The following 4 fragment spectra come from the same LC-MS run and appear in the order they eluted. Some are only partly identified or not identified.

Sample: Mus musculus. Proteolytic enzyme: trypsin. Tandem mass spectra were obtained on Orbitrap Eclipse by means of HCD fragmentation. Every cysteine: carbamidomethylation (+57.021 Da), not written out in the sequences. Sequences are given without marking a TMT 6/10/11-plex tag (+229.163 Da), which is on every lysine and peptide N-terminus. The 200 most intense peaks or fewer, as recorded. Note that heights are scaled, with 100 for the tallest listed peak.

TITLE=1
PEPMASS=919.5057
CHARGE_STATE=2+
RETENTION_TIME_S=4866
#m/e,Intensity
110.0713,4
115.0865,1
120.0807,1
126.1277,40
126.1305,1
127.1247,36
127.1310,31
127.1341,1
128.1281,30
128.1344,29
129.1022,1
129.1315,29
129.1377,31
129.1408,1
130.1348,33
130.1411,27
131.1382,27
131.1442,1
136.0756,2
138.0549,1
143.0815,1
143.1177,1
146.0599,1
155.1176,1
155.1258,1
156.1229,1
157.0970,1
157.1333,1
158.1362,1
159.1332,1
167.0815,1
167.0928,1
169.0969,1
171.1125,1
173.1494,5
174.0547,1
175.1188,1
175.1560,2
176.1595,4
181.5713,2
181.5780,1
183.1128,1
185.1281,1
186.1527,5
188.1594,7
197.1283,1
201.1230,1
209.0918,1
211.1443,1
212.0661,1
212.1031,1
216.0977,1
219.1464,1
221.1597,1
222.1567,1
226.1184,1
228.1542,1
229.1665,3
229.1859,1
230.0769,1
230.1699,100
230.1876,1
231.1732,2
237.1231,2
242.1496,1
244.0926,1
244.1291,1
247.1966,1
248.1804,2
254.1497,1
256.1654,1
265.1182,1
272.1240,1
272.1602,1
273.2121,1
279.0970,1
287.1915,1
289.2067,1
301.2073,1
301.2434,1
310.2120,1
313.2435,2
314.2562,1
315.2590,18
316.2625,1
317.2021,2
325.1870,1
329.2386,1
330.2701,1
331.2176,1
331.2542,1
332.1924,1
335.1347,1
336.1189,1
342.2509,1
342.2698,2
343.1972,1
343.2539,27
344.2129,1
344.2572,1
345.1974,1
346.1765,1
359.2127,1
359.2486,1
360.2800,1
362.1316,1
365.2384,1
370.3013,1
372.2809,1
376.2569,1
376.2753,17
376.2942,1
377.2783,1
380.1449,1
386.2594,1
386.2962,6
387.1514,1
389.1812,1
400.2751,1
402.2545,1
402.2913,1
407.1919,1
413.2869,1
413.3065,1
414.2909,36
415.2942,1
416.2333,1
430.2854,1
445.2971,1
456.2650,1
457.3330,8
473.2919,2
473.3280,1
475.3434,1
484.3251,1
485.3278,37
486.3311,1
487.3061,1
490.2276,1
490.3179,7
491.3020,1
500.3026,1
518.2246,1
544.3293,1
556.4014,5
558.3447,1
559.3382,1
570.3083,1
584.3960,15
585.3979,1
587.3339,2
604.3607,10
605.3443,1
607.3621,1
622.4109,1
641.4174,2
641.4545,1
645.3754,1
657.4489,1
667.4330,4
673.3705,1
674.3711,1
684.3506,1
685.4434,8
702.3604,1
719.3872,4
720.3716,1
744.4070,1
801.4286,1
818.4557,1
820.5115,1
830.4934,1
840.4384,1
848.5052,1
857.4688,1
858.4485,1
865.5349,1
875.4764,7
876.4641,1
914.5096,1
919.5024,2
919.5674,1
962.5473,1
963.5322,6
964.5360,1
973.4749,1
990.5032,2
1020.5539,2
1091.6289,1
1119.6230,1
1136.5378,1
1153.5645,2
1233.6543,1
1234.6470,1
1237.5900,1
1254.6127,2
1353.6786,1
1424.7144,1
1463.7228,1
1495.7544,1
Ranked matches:
- LAAVTYN(deam)GVDNNK (prob. 0.99)
PTMs: deamidation on N7
Precursor mass error: -1.0 ppm
Intensity explained: 86%
Matched peaks:
- 376.28: y1
- 490.32: y2
- 604.36: y3
- 719.39: y4
- 818.46: y5
- 875.48: y6
- 990.50: y7
- 1153.56: y8
- 1254.61: y9
- 1353.68: y10
- 1424.71: y11
- 1495.75: y12
- 343.25: b1
- 414.29: b2
- 485.33: b3
- 584.40: b4
- 685.44: b5
- 848.51: b6
- 963.53: b7
- 1020.55: b8
- 1119.62: b9
- 1234.65: b10
- 359.25: y1-NH3
- 473.29: y2-NH3
- 587.33: y3-NH3
- 702.36: y4-NH3
- 801.43: y5-NH3
- 857.47: y6-H2O
- 858.45: y6-NH3
- 973.47: y7-NH3
- 1136.54: y8-NH3
- 1237.59: y9-NH3
- 667.43: b5-H2O
- 830.49: b6-H2O
- 315.26: a1
- 386.30: a2
- 457.33: a3
- 556.40: a4
- 657.45: a5
- 820.51: a6
- 1091.63: a9
- 919.50: prec++
- 115.09: int AA-CO
- 129.10: int GV-CO
- 143.08: int AA
- 143.12: int AV-CO
- 157.10: int GV
- 171.11: int AV
- 183.11: int VT-H2O
- 201.12: int VT
- 230.08: int DN
- 237.12: int TY-CO
- 242.15: int AAV
- 254.15: int AVT-H2O
- 265.12: int TY
- 272.12: int N(deam)GV
- 272.16: int AVT
- 279.10: int YN(deam)
- 336.12: int YN(deam)G
- 343.20: int AAVT
- 362.13: int TYN(deam)-H2O
- 380.14: int TYN(deam)
- 387.15: int N(deam)GVD
- 136.08: Imm-Y
- 230.17: tag ion
- 126.13: tag reporter
- 126.13: tag reporter
- 127.12: tag reporter
- 127.13: tag reporter
- 127.13: tag reporter
- 128.13: tag reporter
- 128.13: tag reporter
- 129.13: tag reporter
- 129.14: tag reporter
- 129.14: tag reporter
- 130.13: tag reporter
- 130.14: tag reporter
- 131.14: tag reporter
- 131.14: tag reporter
- 231.17: tag ion isotope
- 316.26: a1 isotope
- 344.26: b1 isotope
- 377.28: y1 isotope
- 415.29: b2 isotope
- 486.33: b3 isotope
- 585.40: b4 isotope
- 964.54: b7 isotope

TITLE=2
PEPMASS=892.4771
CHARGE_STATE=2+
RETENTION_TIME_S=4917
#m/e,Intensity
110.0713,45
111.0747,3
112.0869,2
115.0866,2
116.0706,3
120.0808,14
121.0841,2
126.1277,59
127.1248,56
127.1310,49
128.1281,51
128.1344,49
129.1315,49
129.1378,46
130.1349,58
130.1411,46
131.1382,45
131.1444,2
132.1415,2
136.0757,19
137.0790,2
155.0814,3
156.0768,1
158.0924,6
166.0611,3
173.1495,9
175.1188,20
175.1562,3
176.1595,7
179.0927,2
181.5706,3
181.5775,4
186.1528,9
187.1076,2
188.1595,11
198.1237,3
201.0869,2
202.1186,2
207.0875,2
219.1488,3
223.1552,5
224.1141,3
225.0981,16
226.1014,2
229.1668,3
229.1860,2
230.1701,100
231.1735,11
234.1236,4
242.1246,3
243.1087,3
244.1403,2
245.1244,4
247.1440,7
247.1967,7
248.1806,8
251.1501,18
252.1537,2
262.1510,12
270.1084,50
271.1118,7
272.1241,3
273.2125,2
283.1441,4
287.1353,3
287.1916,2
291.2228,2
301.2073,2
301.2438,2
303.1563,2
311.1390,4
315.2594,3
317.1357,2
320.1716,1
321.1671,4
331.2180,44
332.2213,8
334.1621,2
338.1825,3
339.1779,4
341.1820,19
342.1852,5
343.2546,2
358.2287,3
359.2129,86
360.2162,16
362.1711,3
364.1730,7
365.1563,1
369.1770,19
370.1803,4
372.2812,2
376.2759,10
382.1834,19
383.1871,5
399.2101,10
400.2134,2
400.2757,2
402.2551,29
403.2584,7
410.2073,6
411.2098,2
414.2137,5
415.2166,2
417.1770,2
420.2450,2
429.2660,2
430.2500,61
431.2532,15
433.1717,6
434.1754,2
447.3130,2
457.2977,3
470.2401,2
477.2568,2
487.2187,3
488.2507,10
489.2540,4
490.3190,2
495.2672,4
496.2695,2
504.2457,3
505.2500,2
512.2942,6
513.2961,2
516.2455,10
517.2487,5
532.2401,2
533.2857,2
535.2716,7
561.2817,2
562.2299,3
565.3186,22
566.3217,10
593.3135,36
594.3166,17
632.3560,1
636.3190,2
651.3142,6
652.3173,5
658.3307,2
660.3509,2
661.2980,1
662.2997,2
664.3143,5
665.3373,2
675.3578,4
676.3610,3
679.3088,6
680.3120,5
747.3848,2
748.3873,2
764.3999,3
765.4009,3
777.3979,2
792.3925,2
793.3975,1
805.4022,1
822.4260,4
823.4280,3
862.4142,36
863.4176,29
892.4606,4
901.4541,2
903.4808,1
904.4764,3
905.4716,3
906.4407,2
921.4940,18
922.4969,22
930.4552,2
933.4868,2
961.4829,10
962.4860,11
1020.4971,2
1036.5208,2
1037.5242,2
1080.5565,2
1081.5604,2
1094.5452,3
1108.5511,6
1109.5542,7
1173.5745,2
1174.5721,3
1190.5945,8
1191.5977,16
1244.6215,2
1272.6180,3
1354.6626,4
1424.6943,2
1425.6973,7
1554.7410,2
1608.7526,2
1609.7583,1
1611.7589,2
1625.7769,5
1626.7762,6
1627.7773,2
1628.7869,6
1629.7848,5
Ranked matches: unknown

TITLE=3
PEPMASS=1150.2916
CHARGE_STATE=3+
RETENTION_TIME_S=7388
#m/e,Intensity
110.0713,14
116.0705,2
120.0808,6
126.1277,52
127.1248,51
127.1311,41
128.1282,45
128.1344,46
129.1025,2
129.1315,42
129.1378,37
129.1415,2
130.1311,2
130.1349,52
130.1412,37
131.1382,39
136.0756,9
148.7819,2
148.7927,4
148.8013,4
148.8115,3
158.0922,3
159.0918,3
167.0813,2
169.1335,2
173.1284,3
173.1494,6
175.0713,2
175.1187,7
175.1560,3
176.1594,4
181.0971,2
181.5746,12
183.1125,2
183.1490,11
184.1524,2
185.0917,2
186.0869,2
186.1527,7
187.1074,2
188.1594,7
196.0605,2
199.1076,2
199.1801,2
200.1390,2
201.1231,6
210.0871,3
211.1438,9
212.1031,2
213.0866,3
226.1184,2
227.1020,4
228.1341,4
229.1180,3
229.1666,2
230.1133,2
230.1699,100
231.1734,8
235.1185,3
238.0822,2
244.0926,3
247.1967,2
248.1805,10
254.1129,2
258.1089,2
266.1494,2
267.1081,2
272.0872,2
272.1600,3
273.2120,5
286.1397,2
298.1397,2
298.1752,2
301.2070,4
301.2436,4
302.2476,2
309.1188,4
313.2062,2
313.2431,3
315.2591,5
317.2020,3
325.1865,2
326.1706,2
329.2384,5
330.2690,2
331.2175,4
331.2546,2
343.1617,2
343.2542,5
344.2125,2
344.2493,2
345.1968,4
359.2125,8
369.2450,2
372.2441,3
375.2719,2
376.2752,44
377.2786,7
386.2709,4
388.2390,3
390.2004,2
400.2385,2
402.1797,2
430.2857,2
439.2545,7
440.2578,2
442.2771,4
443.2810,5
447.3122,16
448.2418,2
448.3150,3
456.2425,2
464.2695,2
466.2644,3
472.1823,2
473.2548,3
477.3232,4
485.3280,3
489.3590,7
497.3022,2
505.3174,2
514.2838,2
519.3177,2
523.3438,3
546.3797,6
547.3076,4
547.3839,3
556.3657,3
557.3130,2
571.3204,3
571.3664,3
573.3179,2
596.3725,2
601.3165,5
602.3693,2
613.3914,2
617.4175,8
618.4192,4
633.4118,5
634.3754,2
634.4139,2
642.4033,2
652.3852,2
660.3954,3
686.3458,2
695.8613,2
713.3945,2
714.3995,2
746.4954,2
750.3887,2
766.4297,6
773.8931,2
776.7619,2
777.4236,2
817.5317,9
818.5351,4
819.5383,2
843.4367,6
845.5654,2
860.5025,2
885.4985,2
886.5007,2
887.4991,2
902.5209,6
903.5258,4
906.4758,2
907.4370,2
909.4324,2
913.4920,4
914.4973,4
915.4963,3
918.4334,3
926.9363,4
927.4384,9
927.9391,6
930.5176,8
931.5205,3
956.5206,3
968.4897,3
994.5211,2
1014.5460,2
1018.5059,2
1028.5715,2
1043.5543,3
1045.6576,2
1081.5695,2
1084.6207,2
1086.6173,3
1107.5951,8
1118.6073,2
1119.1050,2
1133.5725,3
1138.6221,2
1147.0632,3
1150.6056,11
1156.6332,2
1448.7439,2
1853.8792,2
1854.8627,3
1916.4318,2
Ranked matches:
- RQVSTEPSSTSSSSSDPILDLNISLAVAK with an M+1 precursor (prob. 0.90)
PTMs: only the fixed ones
Intensity explained: 59%
Matched peaks:
- 376.28: y1
- 447.31: y2
- 546.38: y3
- 617.42: y4
- 817.53: y6
- 386.27: b1
- 613.39: b3
- 930.52: b6
- 514.28: b7++
- 601.32: b9++
- 926.94: b16++
- 430.29: y2-NH3
- 497.30: b2-NH3
- 596.37: b3-NH3
- 913.49: b6-NH3
- 902.52: a6
- 230.17: tag ion
- 126.13: tag reporter
- 127.12: tag reporter
- 127.13: tag reporter
- 128.13: tag reporter
- 128.13: tag reporter
- 129.13: tag reporter
- 129.14: tag reporter
- 129.14: tag reporter
- 130.13: tag reporter
- 130.13: tag reporter
- 130.14: tag reporter
- 131.14: tag reporter
- 231.17: tag ion isotope
- 377.28: y1 isotope
- 448.32: y2 isotope
- 547.38: y3 isotope
- 618.42: y4 isotope
- 818.54: y6 isotope
- 819.54: y6 2nd isotope
- 903.53: a6 isotope
- 914.50: b6-NH3 isotope
- 915.50: b6-NH3 2nd isotope
- 927.44: b16++ isotope
- 927.94: b16++ 2nd isotope
- 931.52: b6 isotope

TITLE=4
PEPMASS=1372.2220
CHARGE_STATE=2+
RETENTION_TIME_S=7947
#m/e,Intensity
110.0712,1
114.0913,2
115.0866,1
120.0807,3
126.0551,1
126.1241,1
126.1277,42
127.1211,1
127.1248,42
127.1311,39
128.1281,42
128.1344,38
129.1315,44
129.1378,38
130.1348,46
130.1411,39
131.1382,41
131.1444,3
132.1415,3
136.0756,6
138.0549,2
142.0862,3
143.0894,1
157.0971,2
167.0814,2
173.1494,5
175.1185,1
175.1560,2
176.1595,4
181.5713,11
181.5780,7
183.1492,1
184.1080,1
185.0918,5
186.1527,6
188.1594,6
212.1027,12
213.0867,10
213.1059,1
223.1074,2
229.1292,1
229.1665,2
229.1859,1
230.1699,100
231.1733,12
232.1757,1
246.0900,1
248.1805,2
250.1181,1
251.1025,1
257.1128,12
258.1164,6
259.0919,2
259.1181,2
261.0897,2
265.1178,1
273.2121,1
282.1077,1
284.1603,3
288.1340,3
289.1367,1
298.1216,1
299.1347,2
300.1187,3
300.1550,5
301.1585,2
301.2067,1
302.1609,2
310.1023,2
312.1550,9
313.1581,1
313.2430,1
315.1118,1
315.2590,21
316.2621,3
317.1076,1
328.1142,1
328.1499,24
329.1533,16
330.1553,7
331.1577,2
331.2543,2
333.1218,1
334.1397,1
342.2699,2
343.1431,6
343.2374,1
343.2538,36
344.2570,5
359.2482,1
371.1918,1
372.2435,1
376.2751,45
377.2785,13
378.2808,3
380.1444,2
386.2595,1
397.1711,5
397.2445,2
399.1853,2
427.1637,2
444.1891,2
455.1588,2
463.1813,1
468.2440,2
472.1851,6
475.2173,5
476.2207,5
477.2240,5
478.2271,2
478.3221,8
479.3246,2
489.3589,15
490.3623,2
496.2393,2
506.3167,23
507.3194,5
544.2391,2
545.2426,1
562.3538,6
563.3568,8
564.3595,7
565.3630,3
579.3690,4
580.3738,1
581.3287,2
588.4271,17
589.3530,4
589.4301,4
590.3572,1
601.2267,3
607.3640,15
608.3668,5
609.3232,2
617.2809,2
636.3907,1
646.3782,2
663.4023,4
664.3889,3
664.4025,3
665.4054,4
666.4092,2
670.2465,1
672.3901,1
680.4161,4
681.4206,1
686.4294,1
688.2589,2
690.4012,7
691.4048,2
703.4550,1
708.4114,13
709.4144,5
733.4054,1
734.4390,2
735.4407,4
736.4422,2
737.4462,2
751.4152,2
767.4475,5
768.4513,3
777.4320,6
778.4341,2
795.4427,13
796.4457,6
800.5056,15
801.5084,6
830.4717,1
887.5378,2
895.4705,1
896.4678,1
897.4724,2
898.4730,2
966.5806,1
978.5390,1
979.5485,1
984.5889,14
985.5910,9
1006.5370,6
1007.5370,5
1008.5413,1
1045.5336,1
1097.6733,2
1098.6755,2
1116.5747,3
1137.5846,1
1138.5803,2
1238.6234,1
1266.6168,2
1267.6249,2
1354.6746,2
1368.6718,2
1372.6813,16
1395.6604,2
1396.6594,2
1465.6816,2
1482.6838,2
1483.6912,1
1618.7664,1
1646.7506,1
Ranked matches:
- LYTTSPNMEESYLPSPDVLK with an M+1 precursor (prob. 0.99)
PTMs: only the fixed ones
Intensity explained: 77%
Matched peaks:
- 376.28: y1
- 489.36: y2
- 588.43: y3
- 703.46: y4
- 800.51: y5
- 887.54: y6
- 984.59: y7
- 1097.67: y8
- 343.25: b1
- 506.32: b2
- 607.36: b3
- 708.41: b4
- 795.44: b5
- 1006.54: b7
- 1137.58: b8
- 1266.62: b9
- 1395.66: b10
- 1482.68: b11
- 359.25: y1-NH3
- 686.43: y4-NH3
- 966.58: y7-H2O
- 589.35: b3-H2O
- 690.40: b4-H2O
- 777.43: b5-H2O
- 315.26: a1
- 478.32: a2
- 579.37: a3
- 680.42: a4
- 767.45: a5
- 978.54: a7
- 1238.62: a9
- 157.10: int SP-CO
- 167.08: int SP-H2O
- 184.11: int PN-CO
- 185.09: int SP
- 212.10: int PN
- 213.09: int PD
- 223.11: int SY-CO
- 246.09: int NM
- 251.10: int SY
- 259.09: int EE
- 261.09: int ME
- 265.12: int YT
- 282.11: int SPD-H2O
- 299.13: int SPN
- 300.12: int SPD
- 312.16: int PDV
- 343.14: int PNM
- 380.14: int ESY
- 397.17: int PSPD
- 399.19: int SPDV
- 472.19: int PNME
- 496.24: int PSPDV
- 601.23: int PNMEE
- 609.32: int PSPDVL
- 688.26: int PNMEES
- 136.08: Imm-Y
- 230.17: tag ion
- 126.12: tag reporter
- 126.13: tag reporter
- 127.12: tag reporter
- 127.12: tag reporter
- 127.13: tag reporter
- 128.13: tag reporter
- 128.13: tag reporter
- 129.13: tag reporter
- 129.14: tag reporter
- 130.13: tag reporter
- 130.14: tag reporter
- 131.14: tag reporter
- 131.14: tag reporter
- 132.14: tag reporter isotope
- 213.11: int PN isotope
- 231.17: tag ion isotope
- 232.18: tag ion 2nd isotope
- 313.16: int PDV isotope
- 316.26: a1 isotope
- 344.26: b1 isotope
- 377.28: y1 isotope
- 378.28: y1 2nd isotope
- 479.32: a2 isotope
- 490.36: y2 isotope
- 507.32: b2 isotope
- 580.37: a3 isotope
- 589.43: y3 isotope
- 590.36: b3-H2O isotope
- 608.37: b3 isotope
- 681.42: a4 isotope
- 691.40: b4-H2O isotope
- 709.41: b4 isotope
- 768.45: a5 isotope
- 778.43: b5-H2O isotope
- 796.45: b5 isotope
- 801.51: y5 isotope
- 979.55: a7 isotope
- 985.59: y7 isotope
- 1007.54: b7 isotope
- 1008.54: b7 2nd isotope
- 1098.68: y8 isotope
- 1138.58: b8 isotope
- 1267.62: b9 isotope
- 1396.66: b10 isotope
- 1483.69: b11 isotope